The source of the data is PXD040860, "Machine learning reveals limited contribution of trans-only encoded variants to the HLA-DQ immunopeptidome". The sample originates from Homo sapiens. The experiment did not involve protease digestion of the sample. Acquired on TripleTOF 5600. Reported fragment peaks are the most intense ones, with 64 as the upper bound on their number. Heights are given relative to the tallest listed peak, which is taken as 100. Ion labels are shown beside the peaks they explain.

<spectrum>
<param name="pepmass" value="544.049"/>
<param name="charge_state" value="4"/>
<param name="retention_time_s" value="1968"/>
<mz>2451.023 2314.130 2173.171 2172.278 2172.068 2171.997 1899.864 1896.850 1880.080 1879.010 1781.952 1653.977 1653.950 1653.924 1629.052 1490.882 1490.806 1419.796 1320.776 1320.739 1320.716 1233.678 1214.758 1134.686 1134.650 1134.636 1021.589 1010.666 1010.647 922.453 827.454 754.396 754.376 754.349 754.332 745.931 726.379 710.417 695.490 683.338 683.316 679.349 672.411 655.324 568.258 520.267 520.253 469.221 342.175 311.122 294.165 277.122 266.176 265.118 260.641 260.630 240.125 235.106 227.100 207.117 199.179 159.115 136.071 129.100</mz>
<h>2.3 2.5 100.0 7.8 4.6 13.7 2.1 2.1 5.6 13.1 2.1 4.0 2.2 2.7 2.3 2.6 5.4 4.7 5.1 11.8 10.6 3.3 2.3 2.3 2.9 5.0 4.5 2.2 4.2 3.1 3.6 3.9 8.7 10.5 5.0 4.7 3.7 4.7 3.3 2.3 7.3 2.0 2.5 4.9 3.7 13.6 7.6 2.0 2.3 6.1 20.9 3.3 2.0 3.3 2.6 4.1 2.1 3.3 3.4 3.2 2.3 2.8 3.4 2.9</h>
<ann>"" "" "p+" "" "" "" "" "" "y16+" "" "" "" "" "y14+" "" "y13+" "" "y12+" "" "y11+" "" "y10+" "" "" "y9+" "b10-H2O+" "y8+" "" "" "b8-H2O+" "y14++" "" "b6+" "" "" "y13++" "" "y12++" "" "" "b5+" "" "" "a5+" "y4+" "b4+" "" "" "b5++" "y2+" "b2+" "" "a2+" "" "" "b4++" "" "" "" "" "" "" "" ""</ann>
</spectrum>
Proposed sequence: RHPEYAVSVLLRLAKEYE
ID confidence: 0.99
Other contenders: -
PTMs: none
Calculated mass: 2172.1691 Da
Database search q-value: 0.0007
Neutral mass: 2172.167 Da
Order not fixed by the main ion series: R1-H2, P3-E4, L11-A14, K15-E16, Y17-E18